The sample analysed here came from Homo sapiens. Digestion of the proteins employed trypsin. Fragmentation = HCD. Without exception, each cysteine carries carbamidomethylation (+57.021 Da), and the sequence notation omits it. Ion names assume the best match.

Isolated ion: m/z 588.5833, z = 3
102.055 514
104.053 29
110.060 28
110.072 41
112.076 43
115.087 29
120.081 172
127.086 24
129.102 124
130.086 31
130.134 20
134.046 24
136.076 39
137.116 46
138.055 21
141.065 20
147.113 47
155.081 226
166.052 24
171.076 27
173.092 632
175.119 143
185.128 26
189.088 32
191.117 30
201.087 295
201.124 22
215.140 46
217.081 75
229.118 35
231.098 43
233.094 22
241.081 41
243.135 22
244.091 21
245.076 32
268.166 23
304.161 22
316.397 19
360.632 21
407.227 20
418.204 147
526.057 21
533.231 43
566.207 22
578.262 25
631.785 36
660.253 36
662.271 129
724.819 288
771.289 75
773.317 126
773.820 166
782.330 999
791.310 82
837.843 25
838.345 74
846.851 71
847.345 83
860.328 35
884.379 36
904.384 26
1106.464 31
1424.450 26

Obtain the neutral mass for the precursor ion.
1762.728 Da. Working: subtract the proton mass 1.00728 from the m/z, then multiply by 3.

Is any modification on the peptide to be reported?
Yes, it carries deamidation on N3.

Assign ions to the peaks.
m/z 175.119: y(1) +R
m/z 304.161: y(2) +E
m/z 418.204: y(3) +N
m/z 533.231: y(4) +D
m/z 662.271: y(5) +E
m/z 791.310: y(6) +E
m/z 1106.464: y(9) +SDL
m/z 631.785: y(10)(2+) +R
m/z 724.819: y(12)(2+) +GE
m/z 782.330: y(13)(2+) +N[Deamidated]
m/z 846.851: y(14)(2+) +E
m/z 201.087: b(2) +AE
m/z 860.328: b(8)
m/z 773.317: y(6)-H2O
m/z 773.820: y(13)-NH3(2+)
m/z 837.843: y(14)-H2O(2+)
m/z 838.345: y(14)-NH3(2+)
m/z 173.092: a(2)
m/z 201.124: internal DL-CO
m/z 215.140: internal LE-CO
m/z 217.081: internal EN[Deamidated]-CO
m/z 229.118: internal DL
m/z 243.135: internal LE
m/z 244.091: internal NE
m/z 245.076: internal EN[Deamidated]
m/z 102.055: Imm-E

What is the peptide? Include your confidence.
AEN[Deamidated]GERSDLEEDNER (99%)

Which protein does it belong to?
Zinc finger CCCH domain-containing protein 15 (ZC3H15, Q8WU90), residues 375 to 389.

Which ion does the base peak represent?
The peak at m/z 782.330 is assigned to y(13)(2+), which represents the last 13 residues (NGERSDLEEDNER), charge 2+.

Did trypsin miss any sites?
Yes: after R6 (1 in all).

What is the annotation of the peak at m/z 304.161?
The peak at m/z 304.161 comes from y(2), that is, the last 2 residues (ER), charge 1+.